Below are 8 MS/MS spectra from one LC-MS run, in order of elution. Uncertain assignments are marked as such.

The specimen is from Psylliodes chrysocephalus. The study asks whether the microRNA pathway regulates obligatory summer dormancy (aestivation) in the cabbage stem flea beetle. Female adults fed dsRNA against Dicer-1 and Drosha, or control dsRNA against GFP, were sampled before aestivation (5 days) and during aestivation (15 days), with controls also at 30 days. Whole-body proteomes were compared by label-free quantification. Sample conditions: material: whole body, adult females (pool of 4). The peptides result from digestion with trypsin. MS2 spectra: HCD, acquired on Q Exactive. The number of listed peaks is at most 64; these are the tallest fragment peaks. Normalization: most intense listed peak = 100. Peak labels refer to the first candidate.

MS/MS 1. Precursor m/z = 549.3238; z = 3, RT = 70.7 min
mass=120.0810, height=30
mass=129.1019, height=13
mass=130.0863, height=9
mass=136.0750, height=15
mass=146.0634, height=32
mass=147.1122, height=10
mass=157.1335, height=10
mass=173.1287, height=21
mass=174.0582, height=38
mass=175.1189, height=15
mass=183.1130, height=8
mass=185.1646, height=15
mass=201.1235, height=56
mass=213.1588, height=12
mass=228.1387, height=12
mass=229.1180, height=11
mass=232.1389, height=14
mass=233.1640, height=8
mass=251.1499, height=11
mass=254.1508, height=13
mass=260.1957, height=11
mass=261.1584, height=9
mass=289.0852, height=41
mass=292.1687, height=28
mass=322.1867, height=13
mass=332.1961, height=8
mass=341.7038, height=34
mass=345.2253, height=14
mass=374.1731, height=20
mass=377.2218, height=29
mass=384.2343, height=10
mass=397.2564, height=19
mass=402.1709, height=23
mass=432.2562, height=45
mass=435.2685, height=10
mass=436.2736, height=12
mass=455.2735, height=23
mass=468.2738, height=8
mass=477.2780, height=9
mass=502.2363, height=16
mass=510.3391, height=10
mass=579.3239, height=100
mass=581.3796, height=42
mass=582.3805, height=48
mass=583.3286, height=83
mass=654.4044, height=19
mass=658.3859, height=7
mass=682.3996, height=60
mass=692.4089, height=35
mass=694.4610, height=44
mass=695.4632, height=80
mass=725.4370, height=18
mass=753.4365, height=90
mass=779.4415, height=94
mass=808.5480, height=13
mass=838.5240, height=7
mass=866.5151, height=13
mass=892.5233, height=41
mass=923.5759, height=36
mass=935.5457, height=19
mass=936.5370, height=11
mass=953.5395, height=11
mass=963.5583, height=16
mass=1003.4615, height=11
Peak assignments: y1 at 175.1189, y2 at 232.1389, y3 at 345.2253, y4 at 432.2562, y5 at 579.3239, y6 at 692.4089, y7 at 779.4415, y8 at 892.5233, y9 at 963.5583, b3 at 384.2343, b4 at 455.2735, b4(2+) at 228.1387, b5 at 583.3286, b5(2+) at 292.1687, b6 at 682.3996, b6(2+) at 341.7038, b7 at 753.4365, b7(2+) at 377.2218, b8 at 866.5151, b9 at 953.5395, b9(2+) at 477.2780, b9-H2O at 935.5457, b9-NH3 at 936.5370, b9-H2O(2+) at 468.2738, a6 at 654.4044, a7 at 725.4370, a8 at 838.5240, int(IS-CO) at 173.1287, int(IS-H2O) at 183.1130, int(IS) at 201.1235, int(LF-CO) at 233.1640, int(LF) at 261.1584, imm. F at 120.0810
Match: RNIAQVAISLFSLGR at M+1 (0.99)
Monoisotopic mass: 1643.9471 Da; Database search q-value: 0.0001; Protein: Calponin-homology (CH) domain-containing protein (PSYICH_LOCUS6428, A0A9P0CT23); Location: 94-108; Precursor neutral mass: 1644.950 Da (M+1 peak); Order taken from the database: R1-I3

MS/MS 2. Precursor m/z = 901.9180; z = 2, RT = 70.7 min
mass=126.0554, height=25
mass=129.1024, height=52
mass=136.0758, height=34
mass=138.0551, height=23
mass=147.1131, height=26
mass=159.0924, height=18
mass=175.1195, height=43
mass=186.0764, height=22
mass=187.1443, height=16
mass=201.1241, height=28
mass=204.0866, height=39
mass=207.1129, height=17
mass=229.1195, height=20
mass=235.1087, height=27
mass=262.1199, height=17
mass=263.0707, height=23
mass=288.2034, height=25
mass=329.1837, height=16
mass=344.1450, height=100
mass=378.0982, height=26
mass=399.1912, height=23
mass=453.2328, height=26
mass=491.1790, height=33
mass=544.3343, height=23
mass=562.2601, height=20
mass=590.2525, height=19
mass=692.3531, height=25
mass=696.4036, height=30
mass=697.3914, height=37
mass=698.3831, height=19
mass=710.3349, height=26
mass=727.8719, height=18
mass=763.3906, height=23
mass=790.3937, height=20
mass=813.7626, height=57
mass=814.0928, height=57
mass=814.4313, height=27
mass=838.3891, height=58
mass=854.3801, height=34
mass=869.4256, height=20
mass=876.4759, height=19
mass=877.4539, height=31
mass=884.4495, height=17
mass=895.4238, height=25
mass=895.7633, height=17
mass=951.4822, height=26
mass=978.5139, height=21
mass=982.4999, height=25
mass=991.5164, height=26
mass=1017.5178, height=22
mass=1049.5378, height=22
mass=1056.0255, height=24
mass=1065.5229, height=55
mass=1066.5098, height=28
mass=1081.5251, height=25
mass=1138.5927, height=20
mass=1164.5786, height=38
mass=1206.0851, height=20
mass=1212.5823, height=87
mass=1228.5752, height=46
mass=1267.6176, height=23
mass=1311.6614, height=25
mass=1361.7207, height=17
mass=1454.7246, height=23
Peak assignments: y1 at 175.1195, y3 at 453.2328, y5 at 710.3349, y6 at 838.3891, y7 at 951.4822, y8 at 1065.5229, y9 at 1212.5823, y10 at 1311.6614, b2 at 229.1195, b3 at 344.1450, b4 at 491.1790, b5 at 590.2525, a2 at 201.1241, a5 at 562.2601, parent-CH4SO(2+) at 869.4256, int(DDM[Oxidation]) at 378.0982
Match: LDDM[Oxidation]VFNIQQEFMR at M+1 (0.99)
Monoisotopic mass: 1800.8175 Da; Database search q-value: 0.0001; Protein: Mitochondrial-processing peptidase subunit beta (PSYICH_LOCUS8300, A0A9P0CSJ0); Location: 363-376; Precursor neutral mass: 1801.821 Da (M+1 peak); Order taken from the database: L1-D2, Q10-E11, F12-M13

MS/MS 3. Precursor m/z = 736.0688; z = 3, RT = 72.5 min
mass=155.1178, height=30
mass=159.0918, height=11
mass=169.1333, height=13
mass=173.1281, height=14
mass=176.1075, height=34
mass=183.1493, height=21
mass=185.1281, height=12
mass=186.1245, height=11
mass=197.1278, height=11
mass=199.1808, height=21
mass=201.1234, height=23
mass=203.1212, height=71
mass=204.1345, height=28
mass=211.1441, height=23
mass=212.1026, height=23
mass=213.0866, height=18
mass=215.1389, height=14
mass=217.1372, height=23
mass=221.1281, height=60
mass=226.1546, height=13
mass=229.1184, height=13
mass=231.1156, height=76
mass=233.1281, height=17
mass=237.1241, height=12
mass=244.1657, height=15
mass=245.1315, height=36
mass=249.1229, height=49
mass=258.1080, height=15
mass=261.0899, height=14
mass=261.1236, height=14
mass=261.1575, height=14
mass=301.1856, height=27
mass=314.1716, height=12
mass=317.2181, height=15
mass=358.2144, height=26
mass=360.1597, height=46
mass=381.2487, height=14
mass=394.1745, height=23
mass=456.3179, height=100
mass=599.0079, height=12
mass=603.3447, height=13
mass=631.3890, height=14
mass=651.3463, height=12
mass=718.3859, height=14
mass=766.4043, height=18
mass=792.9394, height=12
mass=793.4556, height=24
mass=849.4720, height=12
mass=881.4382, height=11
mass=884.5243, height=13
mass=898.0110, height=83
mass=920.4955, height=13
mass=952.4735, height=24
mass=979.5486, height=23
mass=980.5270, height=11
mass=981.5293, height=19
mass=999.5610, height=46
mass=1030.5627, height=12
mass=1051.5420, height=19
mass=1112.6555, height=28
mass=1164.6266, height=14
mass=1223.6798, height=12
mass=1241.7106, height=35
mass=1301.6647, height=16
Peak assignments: no ion series assigned
Match: unknown
Precursor neutral mass: 2205.185 Da

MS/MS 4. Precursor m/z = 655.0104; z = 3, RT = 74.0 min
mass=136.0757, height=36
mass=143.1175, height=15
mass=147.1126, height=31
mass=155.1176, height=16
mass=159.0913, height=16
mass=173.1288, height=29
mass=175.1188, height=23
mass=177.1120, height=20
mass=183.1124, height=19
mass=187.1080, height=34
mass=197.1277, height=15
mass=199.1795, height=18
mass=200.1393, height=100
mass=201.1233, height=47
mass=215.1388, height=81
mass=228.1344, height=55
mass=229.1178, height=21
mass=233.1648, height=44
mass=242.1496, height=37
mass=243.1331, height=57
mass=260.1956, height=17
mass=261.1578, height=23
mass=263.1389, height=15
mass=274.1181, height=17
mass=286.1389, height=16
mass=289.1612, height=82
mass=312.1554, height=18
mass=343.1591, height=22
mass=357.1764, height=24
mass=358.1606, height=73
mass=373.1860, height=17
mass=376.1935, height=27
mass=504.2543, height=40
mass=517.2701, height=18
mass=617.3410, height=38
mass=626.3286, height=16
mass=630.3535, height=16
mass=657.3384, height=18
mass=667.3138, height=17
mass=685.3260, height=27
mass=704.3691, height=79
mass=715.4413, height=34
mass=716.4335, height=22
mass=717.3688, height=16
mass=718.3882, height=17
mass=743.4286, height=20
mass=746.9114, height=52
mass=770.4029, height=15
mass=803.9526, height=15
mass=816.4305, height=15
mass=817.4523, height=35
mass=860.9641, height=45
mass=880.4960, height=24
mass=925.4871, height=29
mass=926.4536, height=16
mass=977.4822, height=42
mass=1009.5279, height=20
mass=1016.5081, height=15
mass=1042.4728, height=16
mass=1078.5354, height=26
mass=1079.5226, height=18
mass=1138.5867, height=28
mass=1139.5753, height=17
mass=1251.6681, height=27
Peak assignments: y1 at 175.1188, y2 at 289.1612, y3 at 376.1935, y4 at 504.2543, y5 at 617.3410, y6 at 704.3691, y7 at 817.4523, y8 at 977.4822, y9 at 1078.5354, b2 at 228.1344, b3 at 343.1591, b7 at 770.4029, a2 at 200.1393
Match: NLDTLVNLTC[Carbamidomethyl]LSLQSNR at M+2 (0.99)
Monoisotopic mass: 1960.0048 Da; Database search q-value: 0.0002; Protein: Dynein axonemal assembly factor 1 homolog (PSYICH_LOCUS9942, A0A9P0GGC6); Location: 194-210; Precursor neutral mass: 1962.009 Da (M+2 peak); Order taken from the database: N1-L2, T4-N7

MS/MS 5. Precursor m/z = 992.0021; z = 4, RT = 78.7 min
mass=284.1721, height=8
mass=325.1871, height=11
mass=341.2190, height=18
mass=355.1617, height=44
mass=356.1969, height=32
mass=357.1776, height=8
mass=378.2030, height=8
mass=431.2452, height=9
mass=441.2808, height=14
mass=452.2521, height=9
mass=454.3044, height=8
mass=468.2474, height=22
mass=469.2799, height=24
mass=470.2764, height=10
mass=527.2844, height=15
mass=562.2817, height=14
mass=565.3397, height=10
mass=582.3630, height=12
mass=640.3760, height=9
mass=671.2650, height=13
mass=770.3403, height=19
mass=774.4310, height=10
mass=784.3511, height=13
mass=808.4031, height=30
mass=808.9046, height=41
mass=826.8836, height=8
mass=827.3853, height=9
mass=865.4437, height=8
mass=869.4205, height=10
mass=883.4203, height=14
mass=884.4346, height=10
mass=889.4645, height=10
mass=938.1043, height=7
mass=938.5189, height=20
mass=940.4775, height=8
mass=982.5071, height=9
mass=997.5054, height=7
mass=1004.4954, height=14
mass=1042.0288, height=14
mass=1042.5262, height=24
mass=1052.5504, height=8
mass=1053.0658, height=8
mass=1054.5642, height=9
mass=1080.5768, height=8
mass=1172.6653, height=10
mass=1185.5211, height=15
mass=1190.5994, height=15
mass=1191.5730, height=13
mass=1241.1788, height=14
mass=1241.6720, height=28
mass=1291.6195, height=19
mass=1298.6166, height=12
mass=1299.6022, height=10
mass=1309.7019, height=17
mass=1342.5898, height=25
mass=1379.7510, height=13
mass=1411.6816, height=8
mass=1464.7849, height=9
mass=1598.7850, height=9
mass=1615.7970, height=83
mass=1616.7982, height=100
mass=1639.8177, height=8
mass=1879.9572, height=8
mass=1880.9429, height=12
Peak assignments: y2 at 284.1721, y3 at 431.2452, y4 at 562.2817, y6 at 774.4310, y7 at 889.4645, y8 at 1004.4954, y10 at 1291.6195, y13 at 1615.7970, y13(2+) at 808.4031, y17(2+) at 1042.0288, b3 at 356.1969, b4 at 469.2799, b5 at 582.3630, b13 at 1464.7849, b18 at 1879.9572, b18(2+) at 940.4775, y13-NH3 at 1598.7850, y21-NH3(2+) at 1191.5730, b4-NH3 at 452.2521, b5-NH3 at 565.3397, a4 at 441.2808, int(IPN) at 325.1871, int(NLI) at 341.2190, int(PQE) at 355.1617, int(NLIL) at 454.3044, int(PQEI) at 468.2474, y13(2+) isotope at 808.9046, y17(2+) isotope at 1042.5262, y13 isotope at 1616.7982
Match: LQNLILPDHTYGVVSGGDPQEIPNLTWDDLVMFHK at M+3 (0.85); or none of these (0.15)
Monoisotopic mass: 3960.9720 Da; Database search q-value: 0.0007; Protein: Presequence protease, mitochondrial (PSYICH_LOCUS6277, A0A9P0CNM9); Location: 223-257; Precursor neutral mass: 3963.979 Da (M+3 peak); Order taken from the database: L1-N3, L6-V13, V14-D18, P19-I22, P23-L25, T26-W27, L30-V31, H34-K35

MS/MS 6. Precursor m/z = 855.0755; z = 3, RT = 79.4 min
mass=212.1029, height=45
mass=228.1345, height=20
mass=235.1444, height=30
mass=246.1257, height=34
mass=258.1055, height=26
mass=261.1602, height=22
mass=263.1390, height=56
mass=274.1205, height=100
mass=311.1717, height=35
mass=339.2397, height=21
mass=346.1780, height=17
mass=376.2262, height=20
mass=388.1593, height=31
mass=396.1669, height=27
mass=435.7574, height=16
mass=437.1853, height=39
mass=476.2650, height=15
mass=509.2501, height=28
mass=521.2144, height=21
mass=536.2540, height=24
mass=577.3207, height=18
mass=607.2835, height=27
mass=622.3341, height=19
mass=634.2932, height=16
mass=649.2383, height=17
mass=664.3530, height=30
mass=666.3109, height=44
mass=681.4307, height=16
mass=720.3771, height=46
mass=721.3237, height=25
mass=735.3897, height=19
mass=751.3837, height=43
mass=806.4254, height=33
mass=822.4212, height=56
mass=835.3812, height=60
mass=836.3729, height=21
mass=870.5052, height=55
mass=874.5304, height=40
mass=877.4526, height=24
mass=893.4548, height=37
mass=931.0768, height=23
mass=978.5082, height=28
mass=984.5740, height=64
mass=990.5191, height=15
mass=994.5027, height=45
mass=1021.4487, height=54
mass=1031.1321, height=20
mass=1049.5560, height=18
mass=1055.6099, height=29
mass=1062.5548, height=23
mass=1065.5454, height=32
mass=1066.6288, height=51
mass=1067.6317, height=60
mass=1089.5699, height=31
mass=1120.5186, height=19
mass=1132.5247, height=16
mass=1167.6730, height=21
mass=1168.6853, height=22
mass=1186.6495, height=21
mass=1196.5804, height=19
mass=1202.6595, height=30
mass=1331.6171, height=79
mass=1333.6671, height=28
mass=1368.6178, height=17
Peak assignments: y4 at 521.2144, y5 at 634.2932, y6 at 721.3237, y7 at 835.3812, y8 at 1021.4487, y9 at 1120.5186, y11 at 1331.6171, y11(2+) at 666.3109, b9 at 1132.5247
Match: YTLNYLSNYVPNVWNSIEGC[Carbamidomethyl]R at M+1 (0.90)
Monoisotopic mass: 2561.2009 Da; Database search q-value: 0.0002; Protein: Fe2OG dioxygenase domain-containing protein (PSYICH_LOCUS13882, A0A9P0GJZ7); Location: 252-272; Precursor neutral mass: 2562.205 Da (M+1 peak); Order taken from the database: Y1-Y9, P11-N12, E18-R21

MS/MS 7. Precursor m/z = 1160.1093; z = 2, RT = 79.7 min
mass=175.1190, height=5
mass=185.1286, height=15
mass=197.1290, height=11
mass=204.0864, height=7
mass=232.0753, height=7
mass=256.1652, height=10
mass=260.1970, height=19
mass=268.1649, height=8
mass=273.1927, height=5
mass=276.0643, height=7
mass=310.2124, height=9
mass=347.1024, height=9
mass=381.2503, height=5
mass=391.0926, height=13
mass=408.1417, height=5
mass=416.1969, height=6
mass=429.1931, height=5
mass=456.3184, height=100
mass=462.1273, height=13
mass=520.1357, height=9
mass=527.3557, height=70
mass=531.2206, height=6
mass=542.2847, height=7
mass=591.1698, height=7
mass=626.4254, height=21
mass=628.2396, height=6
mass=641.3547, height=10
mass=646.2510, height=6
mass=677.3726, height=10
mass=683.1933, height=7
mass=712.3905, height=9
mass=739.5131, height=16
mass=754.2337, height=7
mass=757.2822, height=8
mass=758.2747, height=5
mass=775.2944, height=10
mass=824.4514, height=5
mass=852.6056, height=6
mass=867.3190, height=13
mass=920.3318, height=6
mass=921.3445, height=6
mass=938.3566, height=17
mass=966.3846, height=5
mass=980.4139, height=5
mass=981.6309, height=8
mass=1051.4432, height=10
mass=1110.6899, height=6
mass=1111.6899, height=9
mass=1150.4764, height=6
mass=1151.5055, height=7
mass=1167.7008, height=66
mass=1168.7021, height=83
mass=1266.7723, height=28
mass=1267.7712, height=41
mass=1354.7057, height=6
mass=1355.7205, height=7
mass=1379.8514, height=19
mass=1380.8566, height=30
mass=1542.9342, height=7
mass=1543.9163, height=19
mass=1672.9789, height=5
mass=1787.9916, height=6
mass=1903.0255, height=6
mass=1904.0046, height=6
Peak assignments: y2 at 260.1970, y4 at 456.3184, y5 at 527.3557, y6 at 626.4254, y7 at 739.5131, y9 at 981.6309, y11 at 1167.7008, y12 at 1266.7723, y13 at 1379.8514, b2 at 185.1286, b3 at 256.1652, b4 at 416.1969, b5 at 531.2206, b6 at 646.2510, b7 at 775.2944, b8 at 938.3566, b9 at 1051.4432, b6-H2O at 628.2396, b7-H2O at 757.2822, int(PV) at 197.1290, int(AC[Carbamidomethyl]) at 232.0753, int(VAP) at 268.1649, int(C[Carbamidomethyl]D) at 276.0643, int(PVI) at 310.2124, int(AC[Carbamidomethyl]D) at 347.1024, int(LVAP) at 381.2503, int(C[Carbamidomethyl]DD) at 391.0926, int(DEY) at 408.1417, int(AC[Carbamidomethyl]DD) at 462.1273, int(C[Carbamidomethyl]DDE) at 520.1357, y11 isotope at 1168.7021, y12 isotope at 1267.7712, y13 isotope at 1380.8566
Match: ALAC[Carbamidomethyl]DDEYLVGEEILVAPVIK at M+2 (0.99)
Monoisotopic mass: 2316.1923 Da; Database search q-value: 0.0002; Protein: Glycoside hydrolase family 31 (PSYICH_LOCUS4516, A0A9P0CPN3); Location: 569-589; Precursor neutral mass: 2318.204 Da (M+2 peak); Order taken from the database: A1-L2, G11-E12, E13-I14, P18-V19, I20-K21

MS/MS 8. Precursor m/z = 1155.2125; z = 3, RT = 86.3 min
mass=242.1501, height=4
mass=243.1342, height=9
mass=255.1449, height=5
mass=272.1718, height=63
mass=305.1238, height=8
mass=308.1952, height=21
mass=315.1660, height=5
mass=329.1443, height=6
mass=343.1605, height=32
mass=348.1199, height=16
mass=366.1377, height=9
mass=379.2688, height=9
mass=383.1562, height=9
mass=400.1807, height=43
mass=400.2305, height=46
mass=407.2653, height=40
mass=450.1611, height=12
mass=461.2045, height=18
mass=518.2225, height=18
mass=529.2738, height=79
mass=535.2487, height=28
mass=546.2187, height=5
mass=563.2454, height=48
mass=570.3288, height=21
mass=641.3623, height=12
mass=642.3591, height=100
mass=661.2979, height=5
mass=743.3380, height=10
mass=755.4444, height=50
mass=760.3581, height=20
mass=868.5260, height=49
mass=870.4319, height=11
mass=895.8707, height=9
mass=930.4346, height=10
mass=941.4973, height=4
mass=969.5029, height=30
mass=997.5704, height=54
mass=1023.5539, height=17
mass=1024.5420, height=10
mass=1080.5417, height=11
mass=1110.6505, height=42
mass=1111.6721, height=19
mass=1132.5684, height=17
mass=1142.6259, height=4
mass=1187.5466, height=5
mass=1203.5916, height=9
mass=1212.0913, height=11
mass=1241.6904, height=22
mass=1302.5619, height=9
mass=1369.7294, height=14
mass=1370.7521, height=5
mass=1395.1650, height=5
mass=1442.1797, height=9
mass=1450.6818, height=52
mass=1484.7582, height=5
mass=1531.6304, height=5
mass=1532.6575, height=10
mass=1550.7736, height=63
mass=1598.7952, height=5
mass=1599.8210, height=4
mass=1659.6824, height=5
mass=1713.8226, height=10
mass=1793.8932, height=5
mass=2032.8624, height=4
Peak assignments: y2 at 272.1718, y3 at 400.2305, y4 at 529.2738, y5 at 642.3591, y6 at 755.4444, y7 at 868.5260, y8 at 997.5704, y9 at 1110.6505, y10 at 1241.6904, y11 at 1369.7294, y12 at 1484.7582, y13 at 1598.7952, y14 at 1713.8226, y24(2+) at 1450.6818, b3 at 343.1605, b4 at 400.1807, b5 at 563.2454, b8 at 870.4319, b9 at 969.5029, b10 at 1132.5684, b11 at 1203.5916, y2-NH3 at 255.1449, y24-NH3(2+) at 1442.1797, b4-NH3 at 383.1562, b5-NH3 at 546.2187, a3 at 315.1660, a5 at 535.2487, int(LE) at 243.1342, int(PPL) at 308.1952, int(PPLV) at 407.2653, int(PPLVY) at 570.3288, int(PPLVYA) at 641.3623
Match: NDIGYPPLVYAC[Carbamidomethyl]EQEDNDQMLELLIEQPR at M+1 (0.98)
Monoisotopic mass: 3461.6119 Da; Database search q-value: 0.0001; Protein: Ankyrin repeat protein (PSYICH_LOCUS1982, A0A9P0CG26); Location: 40-68; Precursor neutral mass: 3462.616 Da (M+1 peak); Order taken from the database: N1-I3, P6-L8, C12-E15, P28-R29